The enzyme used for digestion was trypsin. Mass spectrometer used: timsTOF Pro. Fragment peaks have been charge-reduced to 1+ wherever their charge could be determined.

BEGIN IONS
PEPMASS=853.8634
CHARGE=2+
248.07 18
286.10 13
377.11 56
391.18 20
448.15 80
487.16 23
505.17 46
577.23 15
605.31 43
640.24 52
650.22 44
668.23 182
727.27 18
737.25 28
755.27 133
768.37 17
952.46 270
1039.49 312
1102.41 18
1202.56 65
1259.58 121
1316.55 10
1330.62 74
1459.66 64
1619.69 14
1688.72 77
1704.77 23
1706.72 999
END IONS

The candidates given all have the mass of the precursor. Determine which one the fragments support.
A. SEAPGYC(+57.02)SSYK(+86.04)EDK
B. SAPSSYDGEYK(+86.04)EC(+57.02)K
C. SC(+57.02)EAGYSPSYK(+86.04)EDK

Answer: C

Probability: 0.90
Peak assignments: 248.07 (b2), 377.11 (b3), 391.18 (y3), 448.15 (b4), 487.16 (b5-H2O), 505.17 (b5), 605.31 (y4), 640.24 (a6), 650.22 (b6-H2O), 668.23 (b6), 727.27 (a7), 737.25 (b7-H2O), 755.27 (b7), 768.37 (y5), 952.46 (y7), 1039.49 (y8), 1102.41 (b10), 1202.56 (y9), 1259.58 (y10), 1316.55 (b11), 1330.62 (y11), 1459.66 (y12), 1619.69 (y13), 1706.72 (precursor)